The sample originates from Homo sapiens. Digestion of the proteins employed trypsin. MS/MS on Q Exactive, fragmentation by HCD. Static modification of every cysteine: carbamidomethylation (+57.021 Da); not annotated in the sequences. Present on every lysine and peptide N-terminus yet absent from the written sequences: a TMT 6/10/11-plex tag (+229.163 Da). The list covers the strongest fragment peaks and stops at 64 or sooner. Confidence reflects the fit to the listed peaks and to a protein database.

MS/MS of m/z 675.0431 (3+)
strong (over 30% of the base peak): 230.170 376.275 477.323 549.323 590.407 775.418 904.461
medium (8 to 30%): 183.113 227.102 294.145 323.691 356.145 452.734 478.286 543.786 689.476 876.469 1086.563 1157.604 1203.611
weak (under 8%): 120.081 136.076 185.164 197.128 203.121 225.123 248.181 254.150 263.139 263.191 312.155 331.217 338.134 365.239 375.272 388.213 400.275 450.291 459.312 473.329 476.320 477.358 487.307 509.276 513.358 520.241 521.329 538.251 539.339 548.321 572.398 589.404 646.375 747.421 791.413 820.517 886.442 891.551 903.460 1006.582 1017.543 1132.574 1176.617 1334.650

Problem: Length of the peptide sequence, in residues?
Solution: A total of 14 residues.

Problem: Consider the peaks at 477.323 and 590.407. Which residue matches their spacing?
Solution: The spacing of 113.084 matches leucine or isoleucine (L/I), whose residue mass is 113.084.

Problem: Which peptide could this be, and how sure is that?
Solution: TFAPEEIS[Formyl]AMVLTK
Confidence: fairly high

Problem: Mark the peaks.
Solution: y1 = 376.275, y2 = 477.323, y3 = 590.407, y4 = 689.476, y5 = 820.517, y6 = 891.551, y7 = 1006.582, b1 = 331.217, b2 = 478.286, b3 = 549.323, b4 = 646.375, b5 = 775.418, b6 = 904.461, b7 = 1017.543, b8 = 1132.574, b9 = 1203.611, b10 = 1334.650, y2-H2O = 459.312, y3-H2O = 572.398, b6-H2O = 886.442, a2 = 450.291, a3 = 521.329, a5 = 747.421, a6 = 876.469, int. PE = 227.102, int. PEE-H2O = 338.134, int. PEE = 356.145, immonium F = 120.081, intact tag = 230.170